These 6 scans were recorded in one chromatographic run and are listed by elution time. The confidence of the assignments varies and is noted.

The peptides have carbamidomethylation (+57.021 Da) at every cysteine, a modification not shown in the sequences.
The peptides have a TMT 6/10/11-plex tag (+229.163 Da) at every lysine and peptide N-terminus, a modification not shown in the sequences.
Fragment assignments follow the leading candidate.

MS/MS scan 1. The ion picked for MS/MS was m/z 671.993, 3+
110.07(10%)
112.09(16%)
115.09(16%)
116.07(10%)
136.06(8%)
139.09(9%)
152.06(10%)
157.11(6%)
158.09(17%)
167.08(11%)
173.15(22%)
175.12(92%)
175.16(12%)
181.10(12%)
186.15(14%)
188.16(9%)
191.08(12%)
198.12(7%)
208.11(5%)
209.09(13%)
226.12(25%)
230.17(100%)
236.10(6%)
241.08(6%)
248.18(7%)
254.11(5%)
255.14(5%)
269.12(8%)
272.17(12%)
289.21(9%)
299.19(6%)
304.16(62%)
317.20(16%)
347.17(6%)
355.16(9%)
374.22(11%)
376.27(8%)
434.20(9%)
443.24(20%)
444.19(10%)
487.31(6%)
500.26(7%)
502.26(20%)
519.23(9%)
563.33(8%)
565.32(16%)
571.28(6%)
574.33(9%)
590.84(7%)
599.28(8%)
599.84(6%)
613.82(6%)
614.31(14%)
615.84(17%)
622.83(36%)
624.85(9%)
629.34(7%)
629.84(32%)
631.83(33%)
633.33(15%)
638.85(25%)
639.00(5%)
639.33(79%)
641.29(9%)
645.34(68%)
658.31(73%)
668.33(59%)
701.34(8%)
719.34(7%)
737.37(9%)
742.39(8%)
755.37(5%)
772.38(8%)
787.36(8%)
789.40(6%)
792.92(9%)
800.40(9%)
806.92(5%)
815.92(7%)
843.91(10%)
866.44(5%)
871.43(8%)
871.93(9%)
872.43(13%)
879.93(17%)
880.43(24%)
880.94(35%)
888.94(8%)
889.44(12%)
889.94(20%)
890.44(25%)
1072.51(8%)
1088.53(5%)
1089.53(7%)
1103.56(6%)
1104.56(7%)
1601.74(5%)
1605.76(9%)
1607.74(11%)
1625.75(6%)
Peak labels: y(1) 175.12, y(2) 304.16, y(5) 658.31, y(6) 787.36, b(1) 317.20, b(2) 374.22, b(9)++ 614.31, y(1)-H2O 157.11, y(1)-NH3 158.09, y(5)-NH3 641.29, y(14)-H3PO4++ 800.40, b(3)-H3PO4 443.24, b(4)-H3PO4 500.26, b(7)-H3PO4 701.34, b(8)-H3PO4 772.38, b(9)-H3PO4++ 565.32, b(10)-H3PO4++ 629.84, b(12)-H3PO4++ 742.39, b(13)-H3PO4++ 806.92, a(1) 289.21, precursor-H3PO4+++ 639.33, int(EPQ) 355.16, R-NH3 immonium 112.09, tag ion 230.17
Leading candidate: SGS[+79.9663]GGGSAKEPQEER (fairly confident) or SGSGGGS[+79.9663]AKEPQEER (doubtful)
Same sequence; the site is what is uncertain.
Mods: phosphorylation on S3; Molecular formula: C73[13C]8H135N22[15N]2O33P; Theoretical neutral mass: 2012.9570 Da; Protein's organism: Homo sapiens; Neutral mass: 2012.957 Da

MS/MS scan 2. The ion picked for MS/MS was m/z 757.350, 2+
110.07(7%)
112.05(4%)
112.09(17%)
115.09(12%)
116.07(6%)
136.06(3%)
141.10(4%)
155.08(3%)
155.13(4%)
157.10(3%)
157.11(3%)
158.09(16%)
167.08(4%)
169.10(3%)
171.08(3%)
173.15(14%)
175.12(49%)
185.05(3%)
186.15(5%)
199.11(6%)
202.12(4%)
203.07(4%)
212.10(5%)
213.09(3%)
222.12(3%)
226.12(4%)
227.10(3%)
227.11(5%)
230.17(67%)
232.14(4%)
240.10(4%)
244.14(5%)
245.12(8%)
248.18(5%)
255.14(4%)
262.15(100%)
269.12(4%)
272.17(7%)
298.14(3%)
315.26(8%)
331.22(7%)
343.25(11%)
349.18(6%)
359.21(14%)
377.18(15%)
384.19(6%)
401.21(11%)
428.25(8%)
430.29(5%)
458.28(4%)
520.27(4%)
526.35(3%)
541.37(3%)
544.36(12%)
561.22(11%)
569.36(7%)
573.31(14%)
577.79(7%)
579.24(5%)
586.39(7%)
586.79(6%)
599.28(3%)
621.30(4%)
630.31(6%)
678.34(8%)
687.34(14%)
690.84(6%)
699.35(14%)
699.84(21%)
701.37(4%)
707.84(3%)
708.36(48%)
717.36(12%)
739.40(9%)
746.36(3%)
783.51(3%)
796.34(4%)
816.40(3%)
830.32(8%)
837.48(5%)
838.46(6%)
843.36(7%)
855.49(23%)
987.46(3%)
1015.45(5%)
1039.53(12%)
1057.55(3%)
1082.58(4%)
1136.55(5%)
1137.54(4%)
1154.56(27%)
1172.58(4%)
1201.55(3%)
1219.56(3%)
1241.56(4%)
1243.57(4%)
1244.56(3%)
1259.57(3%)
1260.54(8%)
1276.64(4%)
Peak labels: y(1) 175.12, y(2) 262.15, y(3) 377.18, b(1) 343.25, b(2) 430.29, b(3) 586.39, b(6) 855.49, b(6)++ 428.25, y(1)-H2O 157.11, y(1)-NH3 158.09, y(2)-H2O 244.14, y(2)-NH3 245.12, y(5)-H3PO4 561.22, y(8)-H3PO4 830.32, b(3)-NH3 569.36, b(6)-H2O 837.48, b(6)-NH3 838.46, b(8)-H3PO4 1039.53, b(8)-H3PO4++ 520.27, b(9)-H3PO4 1154.56, b(9)-H3PO4++ 577.79, b(10)-H3PO4++ 621.30, a(1) 315.26, precursor-H3PO4++ 708.36, int(PG) 155.08, int(DS-H2O) 185.05, int(DS) 203.07, R-NH3 immonium 112.09, tag ion 230.17
Leading candidate: ISRPGDS[+79.9663]DDSR (confident)
Mods: phosphorylation on S7; Molecular formula: C54[13C]4H98N18[15N]O26P; Theoretical neutral mass: 1512.6773 Da; Protein's organism: Homo sapiens; Neutral mass: 1512.685 Da

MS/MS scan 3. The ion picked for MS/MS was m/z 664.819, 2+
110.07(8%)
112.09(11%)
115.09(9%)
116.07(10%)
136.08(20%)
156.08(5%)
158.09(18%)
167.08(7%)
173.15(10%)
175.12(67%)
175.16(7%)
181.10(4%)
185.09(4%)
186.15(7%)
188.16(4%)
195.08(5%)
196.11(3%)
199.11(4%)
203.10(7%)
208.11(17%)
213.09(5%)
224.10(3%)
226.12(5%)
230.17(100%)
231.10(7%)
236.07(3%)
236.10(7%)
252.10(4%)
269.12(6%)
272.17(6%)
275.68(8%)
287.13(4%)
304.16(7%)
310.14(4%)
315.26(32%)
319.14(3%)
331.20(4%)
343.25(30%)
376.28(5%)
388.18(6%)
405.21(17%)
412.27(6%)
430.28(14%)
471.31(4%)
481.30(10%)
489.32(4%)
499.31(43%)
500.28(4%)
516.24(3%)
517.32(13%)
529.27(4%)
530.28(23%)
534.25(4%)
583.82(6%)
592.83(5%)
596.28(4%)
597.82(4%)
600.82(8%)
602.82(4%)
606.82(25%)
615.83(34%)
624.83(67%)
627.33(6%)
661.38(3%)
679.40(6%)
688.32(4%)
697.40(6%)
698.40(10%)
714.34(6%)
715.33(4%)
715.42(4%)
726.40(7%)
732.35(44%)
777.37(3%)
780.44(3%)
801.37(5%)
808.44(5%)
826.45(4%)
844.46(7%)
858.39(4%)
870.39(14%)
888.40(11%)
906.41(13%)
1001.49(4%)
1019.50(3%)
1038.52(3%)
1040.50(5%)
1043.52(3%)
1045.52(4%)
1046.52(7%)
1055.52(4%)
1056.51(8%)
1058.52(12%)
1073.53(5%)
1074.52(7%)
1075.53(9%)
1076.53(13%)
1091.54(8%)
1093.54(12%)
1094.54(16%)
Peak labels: y(1) 175.12, y(2) 304.16, y(3) 405.21, y(4) 534.25, y(6) 732.35, b(1) 343.25, b(2) 430.28, y(1)-NH3 158.09, y(2)-NH3 287.13, y(3)-NH3 388.18, y(4)-H2O 516.24, y(6)-H2O 714.34, y(6)-NH3 715.33, y(7)-H3PO4 801.37, y(8)-H3PO4 888.40, b(2)-H2O 412.27, b(3)-H3PO4 499.31, b(5)-H3PO4 697.40, b(5)-H2O 777.37, b(6)-H3PO4 826.45, b(6)-H2O 906.41, a(1) 315.26, precursor-H3PO4++ 615.83, R-NH3 immonium 112.09, tag ion 230.17
Leading candidate: ISS[+79.9663]PTETER (confident)
Mods: phosphorylation on S3; Molecular formula: C49[13C]4H91N13[15N]O23P; Theoretical neutral mass: 1327.6224 Da; Protein's organism: Homo sapiens; Neutral mass: 1327.623 Da

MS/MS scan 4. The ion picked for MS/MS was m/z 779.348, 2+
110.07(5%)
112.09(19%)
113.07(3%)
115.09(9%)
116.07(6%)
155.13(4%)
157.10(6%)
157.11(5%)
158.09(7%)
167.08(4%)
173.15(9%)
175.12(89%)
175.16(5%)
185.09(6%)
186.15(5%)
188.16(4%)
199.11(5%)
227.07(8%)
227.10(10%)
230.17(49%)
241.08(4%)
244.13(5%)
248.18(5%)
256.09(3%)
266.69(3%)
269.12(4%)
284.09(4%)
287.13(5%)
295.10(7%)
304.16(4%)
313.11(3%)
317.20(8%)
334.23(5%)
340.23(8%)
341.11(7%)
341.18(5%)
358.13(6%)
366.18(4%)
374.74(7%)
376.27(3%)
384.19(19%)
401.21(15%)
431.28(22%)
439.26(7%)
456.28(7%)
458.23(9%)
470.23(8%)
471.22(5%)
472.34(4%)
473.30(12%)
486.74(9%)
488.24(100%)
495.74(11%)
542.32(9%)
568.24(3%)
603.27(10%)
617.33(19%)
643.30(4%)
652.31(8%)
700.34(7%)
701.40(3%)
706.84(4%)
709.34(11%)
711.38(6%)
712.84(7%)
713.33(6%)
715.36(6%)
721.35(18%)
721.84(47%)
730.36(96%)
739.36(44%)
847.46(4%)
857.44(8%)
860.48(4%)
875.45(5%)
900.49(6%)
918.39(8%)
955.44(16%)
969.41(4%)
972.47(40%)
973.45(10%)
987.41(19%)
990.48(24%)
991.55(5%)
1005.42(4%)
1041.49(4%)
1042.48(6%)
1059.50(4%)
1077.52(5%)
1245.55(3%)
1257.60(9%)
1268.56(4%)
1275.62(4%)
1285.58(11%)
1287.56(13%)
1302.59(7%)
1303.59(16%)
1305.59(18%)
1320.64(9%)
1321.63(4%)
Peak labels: y(1) 175.12, y(2) 304.16, y(3) 401.21, y(4) 488.24, y(5) 603.27, y(7) 918.39, b(1) 317.20, b(2) 473.30, y(1)-H2O 157.11, y(1)-NH3 158.09, y(2)-NH3 287.13, y(3)-NH3 384.19, y(4)-H2O 470.23, y(4)-NH3 471.22, y(8)-H3PO4 987.41, b(2)-NH3 456.28, b(3)-H3PO4 542.32, b(5)-H3PO4 857.44, b(6)-H3PO4 972.47, b(6)-H3PO4++ 486.74, b(7)-H3PO4 1059.50, b(9)-H3PO4++ 643.30, precursor-H3PO4++ 730.36, int(SP-CO) 157.10, int(SP-H2O) 167.08, int(SP) 185.09, int(PE-CO) 199.11, int(PE) 227.10, R-NH3 immonium 112.09, tag ion 230.17
Leading candidate: SRS[+79.9663]WEDSPER (confident)
Mods: phosphorylation on S3; Molecular formula: C59[13C]4H98N18[15N]O25P; Theoretical neutral mass: 1556.6823 Da; Protein's organism: Homo sapiens; Neutral mass: 1556.681 Da

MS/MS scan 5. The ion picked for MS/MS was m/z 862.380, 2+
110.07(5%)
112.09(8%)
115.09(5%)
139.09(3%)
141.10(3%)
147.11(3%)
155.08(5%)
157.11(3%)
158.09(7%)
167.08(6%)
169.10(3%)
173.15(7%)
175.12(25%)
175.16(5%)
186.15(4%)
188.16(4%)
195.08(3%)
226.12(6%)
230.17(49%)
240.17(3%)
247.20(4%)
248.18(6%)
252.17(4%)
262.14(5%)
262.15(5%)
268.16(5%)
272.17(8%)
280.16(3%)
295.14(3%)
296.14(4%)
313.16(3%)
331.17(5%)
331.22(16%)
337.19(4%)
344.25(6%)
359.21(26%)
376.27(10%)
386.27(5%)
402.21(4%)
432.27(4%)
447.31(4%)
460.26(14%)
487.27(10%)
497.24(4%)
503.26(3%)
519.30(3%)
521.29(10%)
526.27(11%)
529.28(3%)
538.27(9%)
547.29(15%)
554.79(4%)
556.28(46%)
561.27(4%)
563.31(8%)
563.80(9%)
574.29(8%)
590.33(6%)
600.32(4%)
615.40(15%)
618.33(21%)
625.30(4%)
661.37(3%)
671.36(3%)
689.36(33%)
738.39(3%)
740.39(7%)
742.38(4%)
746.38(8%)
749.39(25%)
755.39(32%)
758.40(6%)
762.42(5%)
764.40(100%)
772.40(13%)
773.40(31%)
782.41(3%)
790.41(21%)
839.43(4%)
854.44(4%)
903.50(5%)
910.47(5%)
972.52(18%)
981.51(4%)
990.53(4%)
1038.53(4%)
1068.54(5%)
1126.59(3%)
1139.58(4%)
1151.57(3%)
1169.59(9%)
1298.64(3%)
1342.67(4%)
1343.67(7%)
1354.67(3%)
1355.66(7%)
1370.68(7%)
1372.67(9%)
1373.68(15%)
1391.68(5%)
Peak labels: y(1) 175.12, y(2) 262.15, b(1) 359.21, b(2) 460.26, b(3) 547.29, b(4) 618.33, b(5) 689.36, b(6) 790.41, b(7) 903.50, y(1)-H2O 157.11, y(1)-NH3 158.09, y(3)-H3PO4 331.17, y(4)-H3PO4 402.21, y(6)-H3PO4 556.28, b(3)-H2O 529.28, b(4)-H2O 600.32, b(5)-H2O 671.36, b(6)-H2O 772.40, b(8)-H3PO4 972.52, b(10)-H3PO4 1126.59, a(1) 331.22, a(2) 432.27, a(3) 519.30, a(4) 590.33, a(5) 661.37, a(6) 762.42, int(PGA) 226.12, R-NH3 immonium 112.09, tag ion 230.17
Leading candidate: ETSAATLS[+79.9663]PGAS[+79.9663]SR (fairly confident) or ETSAATLS[+79.9663]PGASS[+79.9663]R (doubtful)
Same sequence; the site is what is uncertain.
Mods: phosphorylation on S8 and phosphorylation on S12; Molecular formula: C61[13C]4H113N18[15N]O31P2; Theoretical neutral mass: 1722.7430 Da; Protein's organism: Homo sapiens; Neutral mass: 1722.745 Da

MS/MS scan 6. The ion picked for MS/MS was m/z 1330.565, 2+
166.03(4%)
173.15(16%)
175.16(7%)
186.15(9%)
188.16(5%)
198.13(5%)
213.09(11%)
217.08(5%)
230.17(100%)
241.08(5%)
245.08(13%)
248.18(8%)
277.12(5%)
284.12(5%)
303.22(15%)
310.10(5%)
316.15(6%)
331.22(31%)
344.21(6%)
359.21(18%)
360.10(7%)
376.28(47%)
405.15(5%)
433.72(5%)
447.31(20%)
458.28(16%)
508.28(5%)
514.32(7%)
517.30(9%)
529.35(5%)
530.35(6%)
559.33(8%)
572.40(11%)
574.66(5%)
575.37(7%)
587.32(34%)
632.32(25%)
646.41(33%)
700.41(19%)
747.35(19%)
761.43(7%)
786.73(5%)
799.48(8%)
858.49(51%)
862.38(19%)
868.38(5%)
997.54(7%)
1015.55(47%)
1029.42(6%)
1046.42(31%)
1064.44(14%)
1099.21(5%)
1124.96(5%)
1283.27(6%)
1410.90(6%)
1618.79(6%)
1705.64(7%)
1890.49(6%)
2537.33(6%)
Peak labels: y(1) 376.28, y(2) 447.31, y(3) 575.37, y(4) 646.41, y(5) 761.43, y(6) 858.49, b(1) 331.22, b(2) 517.30, b(3) 632.32, b(4) 747.35, b(5) 862.38, b(7) 1064.44, b(7)-H2O 1046.42, a(1) 303.22, int(DP) 213.09, int(TD) 217.08, int(PDA) 284.12, tag ion 230.17
Leading candidate: TWDDDSDPES[+79.9663]ETDPDAQAK (tentative) or TWDDDSDPESET[+79.9663]DPDAQAK (doubtful)
Same sequence; the site is what is uncertain.
Protein's organism: Homo sapiens; Neutral mass: 2659.115 Da

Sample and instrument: The sample was obtained from Homo sapiens. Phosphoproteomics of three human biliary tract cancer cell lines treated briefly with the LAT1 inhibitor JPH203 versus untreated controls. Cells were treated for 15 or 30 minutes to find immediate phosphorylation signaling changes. The sample: material: biliary tract cancer cells; strain: KKU-100; time: 15 min; extract: Fe(III)-IMAC phosphopeptide enrichment. Digest: trypsin. Spectrometer: Q Exactive.